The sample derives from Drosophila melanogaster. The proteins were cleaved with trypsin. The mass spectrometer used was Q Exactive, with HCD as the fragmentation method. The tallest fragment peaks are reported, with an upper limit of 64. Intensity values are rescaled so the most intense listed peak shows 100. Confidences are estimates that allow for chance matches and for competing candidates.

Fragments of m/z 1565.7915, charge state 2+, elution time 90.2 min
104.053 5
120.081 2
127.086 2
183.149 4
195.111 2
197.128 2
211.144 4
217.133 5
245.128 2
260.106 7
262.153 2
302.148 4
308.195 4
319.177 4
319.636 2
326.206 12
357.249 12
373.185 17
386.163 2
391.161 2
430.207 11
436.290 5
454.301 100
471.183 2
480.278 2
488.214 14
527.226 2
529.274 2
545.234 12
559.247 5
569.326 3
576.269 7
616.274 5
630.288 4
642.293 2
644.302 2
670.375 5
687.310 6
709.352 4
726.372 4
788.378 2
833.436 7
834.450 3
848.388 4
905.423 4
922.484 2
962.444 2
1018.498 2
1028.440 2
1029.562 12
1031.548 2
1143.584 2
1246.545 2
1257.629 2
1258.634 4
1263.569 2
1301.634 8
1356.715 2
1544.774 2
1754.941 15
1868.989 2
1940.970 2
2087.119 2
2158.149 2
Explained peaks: {"357.249": "y3 +PIK", "454.301": "y4 +P", "569.326": "y5 +D", "670.375": "y6 +T", "833.436": "y7 +Y", "1029.562": "y9 +PV", "1143.584": "y10 +N", "1257.629": "y11 +N", "1356.715": "y12 +V", "1544.774": "y14 +ST", "1754.941": "y16 +PI", "260.106": "b3 +GAM", "788.378": "b8", "1263.569": "b13", "436.290": "y4-18", "1028.440": "b11-17", "1246.545": "b13-17", "183.149": "LP-28 internal", "195.111": "PP internal", "197.128": "PV internal", "211.144": "LP internal", "217.133": "PF-28 internal", "245.128": "PF internal", "302.148": "GPF internal", "308.195": "PPI internal", "373.185": "PFQ internal", "386.163": "QDAA internal", "391.161": "FQD internal", "430.207": "GPFQ internal", "488.214": "PFQD internal", "559.247": "PFQDA internal", "576.269": "PVYTD internal", "630.288": "PFQDAA internal", "104.053": "imm. M", "120.081": "imm. F"}
Possible identities:
1. GAMVGPFQDAAFALPISTVNNPVYTDPPIK, probability 90%
Error: -5.1 ppm | Intensity explained: 73% | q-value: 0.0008 | Protein match: Peptidyl-prolyl cis-trans isomerase (Dmel\CG11858, Q9VBU4) | Protein positions: 87-116 | Protein's organism: Drosophila melanogaster